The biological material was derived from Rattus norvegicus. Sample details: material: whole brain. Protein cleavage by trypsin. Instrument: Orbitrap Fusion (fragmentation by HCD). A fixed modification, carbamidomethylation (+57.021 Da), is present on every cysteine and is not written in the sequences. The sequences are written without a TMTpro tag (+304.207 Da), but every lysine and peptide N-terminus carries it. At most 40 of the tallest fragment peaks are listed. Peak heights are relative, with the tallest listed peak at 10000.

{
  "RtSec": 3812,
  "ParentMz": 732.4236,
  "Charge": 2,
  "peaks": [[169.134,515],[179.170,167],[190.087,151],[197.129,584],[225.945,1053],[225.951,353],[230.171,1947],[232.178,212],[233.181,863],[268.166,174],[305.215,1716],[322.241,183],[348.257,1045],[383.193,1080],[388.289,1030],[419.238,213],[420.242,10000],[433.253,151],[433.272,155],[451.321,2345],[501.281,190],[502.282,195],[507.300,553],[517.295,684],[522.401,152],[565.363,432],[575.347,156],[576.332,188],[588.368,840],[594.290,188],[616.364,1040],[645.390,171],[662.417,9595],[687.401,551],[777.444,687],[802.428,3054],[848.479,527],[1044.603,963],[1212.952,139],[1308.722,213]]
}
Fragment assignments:
mz,ion
169.134,PV-CO internal
197.129,PV internal
268.166,PVA internal
305.215,tag ion
383.193,PVAD internal
420.242,b(1)
451.321,y(1)
517.295,b(2)
565.363,y(2)
588.368,a(3)
594.290,PVADPN internal
616.364,b(3)
645.390,y(3)-NH3
662.417,y(3)
687.401,b(4)
777.444,y(4)
802.428,b(5)
848.479,y(5)
1044.603,y(7)
Top hit: DPVADPNK
Certainty: 99%
Calculated monoisotopic mass: 1462.8277 Da | Explained intensity: 79% | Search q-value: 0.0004 | Taxon: Rattus norvegicus | Observed mass: 1462.833 Da | Stretches of unproven order: none